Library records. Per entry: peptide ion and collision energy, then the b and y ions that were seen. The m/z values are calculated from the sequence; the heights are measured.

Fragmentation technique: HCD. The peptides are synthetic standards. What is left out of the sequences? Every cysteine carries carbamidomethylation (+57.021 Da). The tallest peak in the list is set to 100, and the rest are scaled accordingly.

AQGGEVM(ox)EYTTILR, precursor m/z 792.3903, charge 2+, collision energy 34
175.119 53 y1+
200.103 87 b2+
257.124 22 b3+
288.203 39 y2+
314.146 8 b4+
401.287 24 y3+
443.188 11 b5+
502.335 38 y4+
521.766 5 y8++
542.257 4 b6+
571.300 5 y9++
603.382 70 y5+
766.446 92 y6+
818.335 1 b8+
895.488 100 y7+
1042.524 70 y8+
1141.592 30 y9+
1270.635 8 y10+
1327.656 11 y11+
1384.678 44 y12+

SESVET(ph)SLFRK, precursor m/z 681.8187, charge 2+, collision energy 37
147.113 13 y1+
217.082 100 b2+
303.214 16 y2+
304.114 63 b3+
450.282 21 y3+
563.366 17 y4+
573.781 8 y9++
650.398 50 y5+
1146.555 9 y9+

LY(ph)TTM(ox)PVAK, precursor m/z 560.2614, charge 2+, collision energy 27
147.113 17 y1+
218.150 29 y2+
357.121 80 b2+
414.271 38 y4+
458.169 15 b3+
559.216 7 b4+
662.354 67 y6+
706.252 13 b5+
763.402 100 y7+
1006.432 26 y8+

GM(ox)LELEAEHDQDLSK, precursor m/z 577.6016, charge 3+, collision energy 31
147.113 45 y1+
205.064 72 b2+
234.145 42 y2+
318.148 7 b3+
347.229 24 y3+
421.704 16 y7++
486.225 5 y8++
521.744 21 y9++
560.275 9 b5+
586.265 26 y10++
590.314 20 y5+
642.807 80 y11++
705.341 26 y6+
707.328 53 y12++
763.870 100 y13++
842.400 22 y7+
971.443 15 y8+
1042.480 26 y9+
1171.523 7 y10+

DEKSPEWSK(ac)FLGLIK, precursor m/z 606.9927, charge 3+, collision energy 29
147.113 53 y1+
260.197 53 y2+
430.302 65 y4+
430.784 18 y7++
460.204 12 b4+
543.386 63 y5+
567.340 15 y9++
686.299 48 b6+
690.455 100 y6+
787.951 14 y13++
860.560 35 y7+
872.378 33 b7+
947.592 51 y8+
959.411 16 b8+
1133.672 15 y9+

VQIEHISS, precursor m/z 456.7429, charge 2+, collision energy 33
228.134 90 b2+
306.166 4 y3+
341.218 5 b3+
407.209 10 y7++
443.225 89 y4+
572.267 36 y5+
685.352 100 y6+
813.410 26 y7+

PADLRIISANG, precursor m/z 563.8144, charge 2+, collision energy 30
169.097 42 b2+
190.082 76 y2+
261.119 18 y3+
277.158 10 b5++
284.124 22 b3+
333.700 21 b6++
348.151 24 y4+
390.242 29 b7++
397.208 8 b4+
433.758 58 b8++
469.277 32 b9++
526.298 53 b10++
553.309 14 b5+
666.393 28 b6+
779.477 88 b7+
843.505 28 y8+
866.509 33 b8+
937.547 100 b9+
958.532 48 y9+
1029.569 41 y10+

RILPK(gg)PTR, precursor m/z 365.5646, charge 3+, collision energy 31
175.119 18 y1+
187.113 12 y3++
270.192 13 b2+
276.167 11 y2+
356.709 9 y5++
361.737 2 b5++
373.219 100 y3+
383.277 38 b3+
480.329 6 b4+
615.357 7 y4+
712.410 6 y5+
722.467 2 b5+